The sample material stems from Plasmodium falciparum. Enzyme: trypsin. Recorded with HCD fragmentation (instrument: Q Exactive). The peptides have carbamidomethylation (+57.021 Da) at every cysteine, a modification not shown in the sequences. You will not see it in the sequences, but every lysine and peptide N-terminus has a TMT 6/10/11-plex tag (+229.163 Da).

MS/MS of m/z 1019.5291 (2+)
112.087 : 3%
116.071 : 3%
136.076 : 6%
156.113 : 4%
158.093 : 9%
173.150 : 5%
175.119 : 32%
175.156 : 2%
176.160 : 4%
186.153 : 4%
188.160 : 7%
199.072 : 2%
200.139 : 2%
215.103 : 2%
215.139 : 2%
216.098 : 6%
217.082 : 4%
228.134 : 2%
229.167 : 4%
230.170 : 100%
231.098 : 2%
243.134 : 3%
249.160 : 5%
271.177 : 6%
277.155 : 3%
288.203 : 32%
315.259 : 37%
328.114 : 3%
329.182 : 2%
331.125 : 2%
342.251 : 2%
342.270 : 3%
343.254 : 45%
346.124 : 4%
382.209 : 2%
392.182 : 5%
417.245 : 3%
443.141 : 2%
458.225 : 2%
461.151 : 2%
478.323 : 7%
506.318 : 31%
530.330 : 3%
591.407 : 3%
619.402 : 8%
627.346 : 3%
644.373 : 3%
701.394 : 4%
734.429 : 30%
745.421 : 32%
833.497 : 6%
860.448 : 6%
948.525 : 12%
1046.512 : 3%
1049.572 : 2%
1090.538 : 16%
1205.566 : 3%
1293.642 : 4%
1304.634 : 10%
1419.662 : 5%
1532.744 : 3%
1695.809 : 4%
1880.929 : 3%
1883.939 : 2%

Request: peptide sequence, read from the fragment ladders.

The precursor is at m/z 1019.5291, its charge is 2+, and its neutral mass is 2037.044 Da.

Beginning at water plus a proton (19.018), read the y ions from the C-terminus:
y1 175.119: +156.101 = R
y2 288.203: +113.084 = L/I
y3 417.245: +129.042 = E
y4 530.330: +113.085 = L/I
y5 644.373: +114.043 = N
y6 745.421: +101.048 = T
y7 860.448: +115.027 = D
y9 1090.538: +230.090 = a gap consistent with E + T, or M + V
y10 1205.566: +115.028 = D
y11 1304.634: +99.068 = V
y12 1419.662: +115.028 = D
y13 1532.744: +113.082 = L/I
y14 1695.809: +163.065 = Y
End of the y ladder to MH+: 342.24 = L/I with the terminal +229.16

b series, N-terminal residue first, counted from a proton (1.007):
b1 343.254: +342.247 = L/I with the terminal +229.16
b2 506.318: +163.064 = Y
b3 619.402: +113.084 = L/I
b4 734.429: +115.027 = D
b5 833.497: +99.068 = V
b6 948.525: +115.028 = D
b7 1049.572: +101.047 = T
b9 1293.642: +244.070 = a gap consistent with D + E, or M(+15.99) + P

Given the precursor mass, the b ion at 1049.572 and the y ion at 860.448 break bonds that are 129.04 apart: E

The match is the peptide IYIDVDTEDTNIELR. Its calculated mass is 2037.047 Da. The mass differences alone cannot distinguish L from I.

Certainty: secure, 99%
Peaks accounted for: 112.087 Imm-R-17, 136.076 Imm-Y, 158.093 y1-17, 175.119 y1, 199.072 DT-18 internal, 200.139 NI-28 internal, 215.103 DV internal, 215.139 IE-28 internal, 216.098 TN internal, 217.082 DT internal, 228.134 NI internal, 230.170 cleaved tag, 231.098 TE internal, 243.134 IE internal, 249.160 YI-28 internal, 271.177 y2-17, 277.155 YI internal, 288.203 y2, 315.259 a1, 328.114 DTE-18 internal, 329.182 TNI internal, 331.125 DTN internal, 343.254 b1, 346.124 DTE internal, 392.182 YID internal, 417.245 y3, 458.225 TNIE internal, 461.151 DTED internal, 478.323 a2, 506.318 b2, 530.330 y4, 591.407 a3, 619.402 b3, 627.346 y5-17, 644.373 y5, 734.429 b4, 745.421 y6, 833.497 b5, 860.448 y7, 948.525 b6, 1049.572 b7, 1090.538 y9, 1205.566 y10, 1293.642 b9, 1304.634 y11, 1419.662 y12, 1532.744 y13, 1695.809 y14